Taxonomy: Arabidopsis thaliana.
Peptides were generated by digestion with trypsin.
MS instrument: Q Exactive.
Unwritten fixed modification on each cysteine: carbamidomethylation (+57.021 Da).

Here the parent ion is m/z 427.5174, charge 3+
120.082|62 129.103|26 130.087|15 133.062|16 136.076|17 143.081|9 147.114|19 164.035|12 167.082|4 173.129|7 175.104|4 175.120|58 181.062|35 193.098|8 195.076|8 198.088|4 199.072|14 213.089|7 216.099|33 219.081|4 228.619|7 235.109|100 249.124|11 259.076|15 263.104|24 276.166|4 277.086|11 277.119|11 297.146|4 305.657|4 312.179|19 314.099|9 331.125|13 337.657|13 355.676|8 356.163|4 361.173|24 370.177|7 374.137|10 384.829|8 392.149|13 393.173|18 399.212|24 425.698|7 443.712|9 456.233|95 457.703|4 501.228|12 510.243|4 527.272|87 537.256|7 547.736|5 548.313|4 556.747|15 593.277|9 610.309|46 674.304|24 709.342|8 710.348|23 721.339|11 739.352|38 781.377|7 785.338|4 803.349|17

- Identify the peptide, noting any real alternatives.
  * SQDFEM[+15.9949]AGSHR | 99%

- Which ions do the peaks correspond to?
  175.120 y1
312.179 y2
399.212 y3
456.233 y4
228.619 y4++
527.272 y5
674.304 y6
337.657 y6++
803.349 y7
216.099 b2
331.125 b3
510.243 y5-NH3
610.309 y6-CH4SO
305.657 y6-CH4SO++
739.352 y7-CH4SO
785.338 y7-H2O
393.173 y7-H2O++
198.088 b2-H2O
199.072 b2-NH3
314.099 b3-NH3
219.081 internal M[+15.9949]A
235.109 internal DF-CO
249.124 internal FE-CO
259.076 internal EM[+15.9949]-H2O
263.104 internal DF
277.086 internal EM[+15.9949]
277.119 internal FE
374.137 internal DFE-H2O
392.149 internal DFE
120.082 F immonium

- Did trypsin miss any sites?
  No missed sites.

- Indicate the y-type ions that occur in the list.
  y1, y2, y3, y4, y5, y6 and y7.

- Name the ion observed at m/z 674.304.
  The annotation at m/z 674.304 is y6, which stands for the last 6 residues (MAGSHR), charge 1+.